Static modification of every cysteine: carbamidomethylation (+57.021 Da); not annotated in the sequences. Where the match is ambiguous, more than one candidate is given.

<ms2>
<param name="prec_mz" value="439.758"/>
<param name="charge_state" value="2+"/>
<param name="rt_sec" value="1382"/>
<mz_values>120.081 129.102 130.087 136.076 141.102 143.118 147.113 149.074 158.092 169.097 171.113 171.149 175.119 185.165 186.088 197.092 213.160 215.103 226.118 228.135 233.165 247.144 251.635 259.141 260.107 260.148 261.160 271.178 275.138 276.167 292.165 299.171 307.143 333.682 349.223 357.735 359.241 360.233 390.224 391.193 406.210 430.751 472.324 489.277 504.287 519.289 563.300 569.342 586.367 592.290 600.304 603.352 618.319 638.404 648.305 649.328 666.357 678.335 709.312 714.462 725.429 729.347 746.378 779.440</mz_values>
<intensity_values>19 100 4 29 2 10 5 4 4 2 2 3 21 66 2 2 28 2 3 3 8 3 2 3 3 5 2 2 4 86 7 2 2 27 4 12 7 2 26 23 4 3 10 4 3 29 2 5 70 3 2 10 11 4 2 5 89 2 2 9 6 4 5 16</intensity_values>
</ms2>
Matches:
* VLFKDTR (prob. 99%)
Modifications: none; Formula: C40H67N11O11; Calculated monoisotopic mass: 877.5022 Da; Protein's organism: Dicentrarchus labrax
Assigned peaks: 120.081 -> immonium F, 158.092 -> y1-NH3, 175.119 -> y1, 185.165 -> a2, 213.160 -> b2, 233.165 -> internal LF-CO, 251.635 -> y4-NH3^2, 259.141 -> y2-NH3, 260.148 -> y4^2, 261.160 -> internal LF, 276.167 -> y2, 333.682 -> y5^2, 390.224 -> y6^2, 391.193 -> y3, 430.751 -> parent-H2O^2, 519.289 -> y4, 603.352 -> b5, 649.328 -> y5-NH3, 666.357 -> y5, 779.440 -> y6

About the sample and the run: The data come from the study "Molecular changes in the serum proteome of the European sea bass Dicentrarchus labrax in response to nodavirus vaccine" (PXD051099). Source organism: Dicentrarchus labrax. Digestion: trypsin. What were the spectra measured on? Orbitrap Exploris 480.